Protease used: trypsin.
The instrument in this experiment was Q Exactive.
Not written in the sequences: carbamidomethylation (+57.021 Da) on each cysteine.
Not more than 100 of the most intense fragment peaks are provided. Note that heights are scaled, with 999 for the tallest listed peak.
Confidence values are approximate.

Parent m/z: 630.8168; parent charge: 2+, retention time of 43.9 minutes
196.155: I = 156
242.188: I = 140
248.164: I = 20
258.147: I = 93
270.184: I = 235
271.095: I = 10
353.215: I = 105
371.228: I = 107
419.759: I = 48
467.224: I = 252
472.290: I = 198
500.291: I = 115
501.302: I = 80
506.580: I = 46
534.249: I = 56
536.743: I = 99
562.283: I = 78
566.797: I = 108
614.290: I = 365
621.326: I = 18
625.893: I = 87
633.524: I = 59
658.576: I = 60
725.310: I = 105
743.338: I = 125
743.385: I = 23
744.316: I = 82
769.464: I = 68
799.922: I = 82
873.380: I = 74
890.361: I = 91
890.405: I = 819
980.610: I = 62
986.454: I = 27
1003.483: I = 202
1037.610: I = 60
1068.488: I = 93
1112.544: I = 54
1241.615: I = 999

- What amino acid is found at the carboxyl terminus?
  R, arginine.

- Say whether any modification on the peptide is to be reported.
  No modification to report.

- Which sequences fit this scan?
  EKLFEFYER, near certain

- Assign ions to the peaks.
  467.224 → y3
614.290 → y4
743.338 → y5
890.405 → y6
1003.483 → y7
258.147 → b2
371.228 → b3
873.380 → y6-17
986.454 → y7-17
353.215 → b3-18
500.291 → b4-18
1068.488 → b8-18
242.188 → KL internal